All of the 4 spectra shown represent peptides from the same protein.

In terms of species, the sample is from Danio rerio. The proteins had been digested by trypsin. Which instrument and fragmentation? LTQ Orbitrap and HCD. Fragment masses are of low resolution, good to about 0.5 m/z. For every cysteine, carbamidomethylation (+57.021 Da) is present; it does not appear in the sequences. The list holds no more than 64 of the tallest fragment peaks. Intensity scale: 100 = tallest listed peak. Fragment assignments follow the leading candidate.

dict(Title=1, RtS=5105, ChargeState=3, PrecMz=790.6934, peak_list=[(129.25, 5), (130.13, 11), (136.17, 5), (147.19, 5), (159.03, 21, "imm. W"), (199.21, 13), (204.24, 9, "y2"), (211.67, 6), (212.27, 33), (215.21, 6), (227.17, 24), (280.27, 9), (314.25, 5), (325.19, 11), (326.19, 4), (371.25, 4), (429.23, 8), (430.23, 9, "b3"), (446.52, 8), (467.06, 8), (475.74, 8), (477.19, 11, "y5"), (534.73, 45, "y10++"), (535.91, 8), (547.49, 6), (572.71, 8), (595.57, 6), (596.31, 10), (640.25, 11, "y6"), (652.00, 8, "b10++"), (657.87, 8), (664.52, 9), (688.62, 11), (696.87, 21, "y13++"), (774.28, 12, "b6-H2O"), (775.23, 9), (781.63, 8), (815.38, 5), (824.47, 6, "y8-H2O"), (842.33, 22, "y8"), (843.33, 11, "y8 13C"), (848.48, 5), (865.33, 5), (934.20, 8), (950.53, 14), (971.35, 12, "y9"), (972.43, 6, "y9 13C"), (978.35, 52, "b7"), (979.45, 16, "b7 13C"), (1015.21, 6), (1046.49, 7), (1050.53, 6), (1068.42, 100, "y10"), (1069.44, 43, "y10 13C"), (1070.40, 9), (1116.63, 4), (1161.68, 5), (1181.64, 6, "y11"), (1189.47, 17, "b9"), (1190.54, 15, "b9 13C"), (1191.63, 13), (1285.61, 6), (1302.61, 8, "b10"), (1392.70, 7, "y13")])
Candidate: YEHQSFWPNLPESDYSSVGK
Posterior probability: 99%
Not ruled out: n/a

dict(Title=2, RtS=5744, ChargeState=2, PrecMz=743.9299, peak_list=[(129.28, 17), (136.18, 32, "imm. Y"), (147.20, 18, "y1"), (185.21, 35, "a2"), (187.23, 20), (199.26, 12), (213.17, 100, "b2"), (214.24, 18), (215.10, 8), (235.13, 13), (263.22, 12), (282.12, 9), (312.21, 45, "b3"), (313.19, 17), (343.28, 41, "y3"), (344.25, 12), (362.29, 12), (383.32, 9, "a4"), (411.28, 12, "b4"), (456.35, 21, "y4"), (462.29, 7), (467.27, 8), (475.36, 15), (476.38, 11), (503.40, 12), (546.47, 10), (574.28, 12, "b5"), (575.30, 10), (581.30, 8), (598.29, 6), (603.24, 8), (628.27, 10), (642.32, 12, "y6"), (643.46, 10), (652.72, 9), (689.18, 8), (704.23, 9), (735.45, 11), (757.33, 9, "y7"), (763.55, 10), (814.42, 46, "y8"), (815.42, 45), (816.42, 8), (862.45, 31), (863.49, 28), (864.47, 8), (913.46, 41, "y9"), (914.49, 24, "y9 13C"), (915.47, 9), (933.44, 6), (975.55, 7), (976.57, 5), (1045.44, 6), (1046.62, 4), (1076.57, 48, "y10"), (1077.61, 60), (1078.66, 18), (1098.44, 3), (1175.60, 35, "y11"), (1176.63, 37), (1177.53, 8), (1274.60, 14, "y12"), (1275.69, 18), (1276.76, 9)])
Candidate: VLVVYVGDGELPVK
Posterior probability: 99%
Not ruled out: n/a

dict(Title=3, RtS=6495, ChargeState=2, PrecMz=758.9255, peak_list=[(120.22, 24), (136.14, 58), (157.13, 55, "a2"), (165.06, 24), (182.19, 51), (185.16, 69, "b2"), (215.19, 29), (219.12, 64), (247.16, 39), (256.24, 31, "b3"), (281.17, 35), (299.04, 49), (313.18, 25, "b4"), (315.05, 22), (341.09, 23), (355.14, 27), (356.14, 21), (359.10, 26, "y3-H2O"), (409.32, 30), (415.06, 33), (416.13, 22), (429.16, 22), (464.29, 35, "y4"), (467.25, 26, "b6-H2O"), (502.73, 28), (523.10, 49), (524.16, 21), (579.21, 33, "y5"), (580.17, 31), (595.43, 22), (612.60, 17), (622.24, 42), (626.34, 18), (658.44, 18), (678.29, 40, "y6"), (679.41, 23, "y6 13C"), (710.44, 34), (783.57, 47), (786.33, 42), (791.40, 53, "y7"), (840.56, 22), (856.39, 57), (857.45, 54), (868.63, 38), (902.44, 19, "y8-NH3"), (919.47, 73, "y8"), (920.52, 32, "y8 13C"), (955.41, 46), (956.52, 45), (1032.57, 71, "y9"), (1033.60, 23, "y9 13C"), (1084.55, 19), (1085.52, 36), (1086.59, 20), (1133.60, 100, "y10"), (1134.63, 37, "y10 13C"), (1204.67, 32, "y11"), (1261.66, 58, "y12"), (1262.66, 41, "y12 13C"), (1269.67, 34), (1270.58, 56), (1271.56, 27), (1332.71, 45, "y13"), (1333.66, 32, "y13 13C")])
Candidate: LAAGATLQLVDSVMK
Posterior probability: 99%
Not ruled out: n/a

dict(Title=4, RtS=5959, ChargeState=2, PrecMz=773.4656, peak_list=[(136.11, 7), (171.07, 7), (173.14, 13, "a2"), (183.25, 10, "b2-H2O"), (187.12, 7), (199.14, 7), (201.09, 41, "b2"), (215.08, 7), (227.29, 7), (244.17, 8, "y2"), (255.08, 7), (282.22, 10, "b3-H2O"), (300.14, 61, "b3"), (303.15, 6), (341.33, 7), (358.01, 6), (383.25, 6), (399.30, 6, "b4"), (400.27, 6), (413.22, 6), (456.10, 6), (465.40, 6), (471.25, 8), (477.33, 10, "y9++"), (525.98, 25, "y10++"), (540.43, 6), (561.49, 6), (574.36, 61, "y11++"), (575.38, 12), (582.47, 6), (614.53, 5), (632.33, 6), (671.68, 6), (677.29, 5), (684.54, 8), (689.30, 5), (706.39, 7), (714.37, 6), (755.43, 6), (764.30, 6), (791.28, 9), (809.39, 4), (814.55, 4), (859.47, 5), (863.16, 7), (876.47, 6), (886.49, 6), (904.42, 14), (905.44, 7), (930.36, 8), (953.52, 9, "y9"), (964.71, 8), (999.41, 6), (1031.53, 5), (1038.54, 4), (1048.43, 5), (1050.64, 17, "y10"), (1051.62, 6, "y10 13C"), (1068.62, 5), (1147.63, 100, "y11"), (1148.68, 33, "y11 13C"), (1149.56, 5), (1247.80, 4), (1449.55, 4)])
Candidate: TVVVPPPGVELTLPK
Posterior probability: 99%
Not ruled out: n/a

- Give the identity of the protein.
  Polyamine deacetylase HDAC10 (hdac10, F1QCV2).

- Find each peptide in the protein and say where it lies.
  LAAGATLQLVDSVMK (107-121), YEHQSFWPNLPESDYSSVGK (199-218), TVVVPPPGVELTLPK (415-429), VLVVYVGDGELPVK (510-523).

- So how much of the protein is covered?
  9% coverage, from 64 of 675 residues.